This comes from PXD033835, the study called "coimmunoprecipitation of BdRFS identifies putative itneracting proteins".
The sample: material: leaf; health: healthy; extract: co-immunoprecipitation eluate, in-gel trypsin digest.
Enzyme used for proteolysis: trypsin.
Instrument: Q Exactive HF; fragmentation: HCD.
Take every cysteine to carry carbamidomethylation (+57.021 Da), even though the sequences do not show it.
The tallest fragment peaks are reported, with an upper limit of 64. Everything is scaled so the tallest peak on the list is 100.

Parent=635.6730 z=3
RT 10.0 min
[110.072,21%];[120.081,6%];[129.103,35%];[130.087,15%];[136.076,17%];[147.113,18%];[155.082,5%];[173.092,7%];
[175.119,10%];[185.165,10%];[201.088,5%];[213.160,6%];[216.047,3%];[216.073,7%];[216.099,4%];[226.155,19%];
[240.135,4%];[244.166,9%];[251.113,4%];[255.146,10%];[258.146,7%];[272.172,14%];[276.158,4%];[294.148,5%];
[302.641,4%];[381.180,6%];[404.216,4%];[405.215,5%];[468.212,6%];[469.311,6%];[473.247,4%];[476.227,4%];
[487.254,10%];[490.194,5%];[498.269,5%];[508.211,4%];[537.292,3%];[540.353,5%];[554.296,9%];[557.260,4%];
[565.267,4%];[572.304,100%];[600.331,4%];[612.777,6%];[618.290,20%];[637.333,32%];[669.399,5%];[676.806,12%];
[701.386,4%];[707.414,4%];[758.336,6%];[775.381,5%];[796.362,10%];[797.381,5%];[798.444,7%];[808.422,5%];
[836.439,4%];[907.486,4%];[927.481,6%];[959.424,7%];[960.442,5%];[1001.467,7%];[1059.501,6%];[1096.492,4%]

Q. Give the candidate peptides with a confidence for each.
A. EAPKPVVDAAEEEAPKPK
Assignment confidence: almost certain, 99%
Other possibilities: none

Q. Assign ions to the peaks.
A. 147.113: y1, 244.166: y2, 469.311: y4, 540.353: y5, 669.399: y6, 798.444: y7, 927.481: y8, 201.088: b2, 836.439: b8, 907.486: b9, 554.296: b11²⁺, 129.103: y1-H2O, 130.087: y1-NH3, 226.155: y2-H2O, 173.092: a2

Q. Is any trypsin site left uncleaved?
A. No missed cleavages.

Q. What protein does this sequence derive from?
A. Elongation factor 1-gamma 2 (LOC100832936, I1GXU5), residues 235 to 252.